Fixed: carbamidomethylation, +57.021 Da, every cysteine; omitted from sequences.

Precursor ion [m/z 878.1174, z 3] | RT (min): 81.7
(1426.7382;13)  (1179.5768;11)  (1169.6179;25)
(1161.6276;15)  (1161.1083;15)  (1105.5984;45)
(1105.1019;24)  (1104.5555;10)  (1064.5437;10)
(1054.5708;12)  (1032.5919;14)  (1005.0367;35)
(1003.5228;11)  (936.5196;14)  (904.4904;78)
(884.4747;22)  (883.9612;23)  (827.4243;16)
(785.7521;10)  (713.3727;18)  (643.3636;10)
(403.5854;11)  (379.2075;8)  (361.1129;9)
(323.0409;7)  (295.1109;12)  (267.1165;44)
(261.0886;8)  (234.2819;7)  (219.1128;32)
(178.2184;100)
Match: YMETVK[+114.0429]LLDYTEKPLYENLR (0.99)
PTMs: a diglycine remnant of ubiquitin on K6 | Molecular formula: C119H186N28O37S | Matched intensity: 57% | Cleavages seen: 10 of 19 | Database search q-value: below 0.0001 | Protein: Serine/threonine-protein kinase VRK1 (VRK1, Q99986) | Position in protein: 302-321 | Protein's organism: Homo sapiens | Precursor neutral mass: 2631.330 Da | Order not shown by the fragments: Y1-M2, L8-D9, Y10-T11, P14-R20
Fragment ions: y(7) = 904.4904, y(17)++ 13C = 1105.5984, a(2) = 267.1165, y(15)++ = 1005.0367, y(18)++ = 1169.6179, y(17)++ = 1105.1019, y(14)++ = 883.9612, y(11)++ = 713.3727, y(13)++ = 827.4243, y(18)-NH3++ = 1161.1083, y(9) = 1161.6276, y(8) = 1032.5919, y(16)++ = 1054.5708, b(2) = 295.1109, int ME = 261.0886

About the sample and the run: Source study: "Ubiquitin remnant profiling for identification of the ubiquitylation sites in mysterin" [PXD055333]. Species sampled: Homo sapiens. Sample conditions: strain: HEK293T; material: cells; genotype: mysterin RZ finger mutant (H4509A) overexpression; extract: K-ε-GG ubiquitin remnant peptide enrichment. The protease used was trypsin. These are HCD spectra acquired on Orbitrap Fusion Lumos.